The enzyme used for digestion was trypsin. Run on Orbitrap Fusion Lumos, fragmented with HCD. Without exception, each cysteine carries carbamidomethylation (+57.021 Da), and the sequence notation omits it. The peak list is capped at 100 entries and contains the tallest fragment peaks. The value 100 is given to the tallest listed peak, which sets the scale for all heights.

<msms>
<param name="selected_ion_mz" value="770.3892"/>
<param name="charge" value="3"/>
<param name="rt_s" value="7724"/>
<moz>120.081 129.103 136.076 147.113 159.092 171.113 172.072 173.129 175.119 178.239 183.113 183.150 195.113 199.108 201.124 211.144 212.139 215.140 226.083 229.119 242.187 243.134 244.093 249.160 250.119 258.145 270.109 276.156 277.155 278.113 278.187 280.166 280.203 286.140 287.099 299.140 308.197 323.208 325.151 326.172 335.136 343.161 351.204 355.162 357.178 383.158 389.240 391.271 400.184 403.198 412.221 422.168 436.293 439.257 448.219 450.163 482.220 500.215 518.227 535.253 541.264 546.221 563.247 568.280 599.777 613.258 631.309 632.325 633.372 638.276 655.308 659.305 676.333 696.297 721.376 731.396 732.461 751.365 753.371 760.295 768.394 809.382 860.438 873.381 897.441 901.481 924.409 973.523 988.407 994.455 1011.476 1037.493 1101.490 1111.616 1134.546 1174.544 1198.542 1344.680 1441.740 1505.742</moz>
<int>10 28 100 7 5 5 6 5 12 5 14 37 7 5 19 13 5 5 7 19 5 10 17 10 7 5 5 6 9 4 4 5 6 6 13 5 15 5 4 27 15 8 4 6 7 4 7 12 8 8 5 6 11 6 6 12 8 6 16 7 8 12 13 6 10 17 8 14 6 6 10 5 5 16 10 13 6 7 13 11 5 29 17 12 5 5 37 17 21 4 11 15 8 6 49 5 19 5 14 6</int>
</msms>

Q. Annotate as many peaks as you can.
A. {"y1": 175.119, "y3": 482.220, "y4": 613.258, "y5": 760.295, "y6": 873.381, "y7": 988.407, "y8": 1101.490, "y9": 1198.542, "y9²⁺": 599.777, "y12": 1505.742, "y12²⁺": 753.371, "b2": 229.119, "b3": 286.140, "b4": 400.184, "b5": 563.247, "b6": 676.333, "b8": 901.481, "b10": 1111.616, "y5-CH4SO": 696.297, "y6-CH4SO": 809.382, "y7-CH4SO": 924.409, "y8-CH4SO": 1037.493, "y9-CH4SO": 1134.546, "y11-CH4SO": 1344.680, "y12-CH4SO": 1441.740, "y12-CH4SO²⁺": 721.376, "b4-NH3": 383.158, "b5-NH3": 546.221, "b6-NH3": 659.305, "a2": 201.124, "a3": 258.145, "a5": 535.253, "int. DGN": 287.099, "int. PPI": 308.197, "int. KPP": 323.208, "int. PLD": 326.172, "int. GNY": 335.136, "int. LKPP": 436.293, "int. IPLD": 439.257, "int. GNYL": 448.219, "int. DGNY": 450.163, "Imm-F": 120.081, "Imm-Y": 136.076}

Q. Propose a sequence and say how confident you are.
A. LDGNYLKPPIPLDLM[Oxidation]MCFR (prob. 0.95)

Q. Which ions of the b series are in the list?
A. b2, b3, b4, b5, b6, b8 and b10.

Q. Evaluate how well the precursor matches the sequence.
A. Expected m/z 770.3879; deviation +1.7 ppm.

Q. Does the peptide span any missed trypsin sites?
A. Zero missed sites.